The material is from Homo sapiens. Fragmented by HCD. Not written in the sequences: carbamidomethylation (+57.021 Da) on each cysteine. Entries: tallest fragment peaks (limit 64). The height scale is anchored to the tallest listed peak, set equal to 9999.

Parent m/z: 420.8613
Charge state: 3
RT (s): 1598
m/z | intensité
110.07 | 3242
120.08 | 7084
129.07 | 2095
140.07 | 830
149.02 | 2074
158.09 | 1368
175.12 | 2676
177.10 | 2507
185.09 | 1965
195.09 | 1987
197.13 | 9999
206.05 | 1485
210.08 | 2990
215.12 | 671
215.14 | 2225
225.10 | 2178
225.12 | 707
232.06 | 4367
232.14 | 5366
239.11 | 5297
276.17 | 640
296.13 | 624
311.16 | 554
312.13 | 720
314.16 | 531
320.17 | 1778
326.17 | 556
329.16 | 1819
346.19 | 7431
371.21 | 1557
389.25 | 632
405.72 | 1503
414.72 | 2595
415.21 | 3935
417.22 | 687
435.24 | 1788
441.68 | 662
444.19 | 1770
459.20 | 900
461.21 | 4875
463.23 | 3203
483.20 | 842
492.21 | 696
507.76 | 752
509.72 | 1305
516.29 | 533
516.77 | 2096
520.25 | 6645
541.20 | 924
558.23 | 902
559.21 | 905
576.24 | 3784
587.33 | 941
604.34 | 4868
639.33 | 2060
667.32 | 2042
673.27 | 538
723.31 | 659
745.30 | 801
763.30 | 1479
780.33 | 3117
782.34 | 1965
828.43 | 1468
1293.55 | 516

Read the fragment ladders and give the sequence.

The neutral mass calculated from the precursor m/z 420.8613 and charge 3+ is 1259.562 Da.

y ladder, starting at 19.018 for water plus a proton, read from the C-terminus:
y1 175.12: +156.10 = R
y2 232.14: +57.02 = G
y3 346.19: +114.05 = N
y4 461.21: +115.02 = D
y5 576.24: +115.03 = D
y6 723.31: +147.07 = F
y7 780.33: +57.02 = G
Last y ion to whole peptide (MH+): 480.24 = residues not identified by this step

What the steps support is [gap 480.24]GFDDNGR; they leave the rest open.

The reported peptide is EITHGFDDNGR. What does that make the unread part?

480.24 = EITH (calculated 480.233)
Total: 1259.553 Da calculated, 1259.562 Da from the precursor.

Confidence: secure
Matched peaks:
175.12 → y1
232.14 → y2
346.19 → y3
461.21 → y4
576.24 → y5
723.31 → y6
780.33 → y7
459.20 → y8++
509.72 → y9++
158.09 → y1-NH3
215.12 → y2-NH3
329.16 → y3-NH3
444.19 → y4-NH3
558.23 → y5-H2O
559.21 → y5-NH3
763.30 → y7-NH3
225.12 → b2-H2O
326.17 → b3-H2O
463.23 → b4-H2O
520.25 → b5-H2O
667.32 → b6-H2O
782.34 → b7-H2O
215.14 → a2
195.09 → int HG
239.11 → int TH
296.13 → int THG
110.07 → Imm-H
120.08 → Imm-F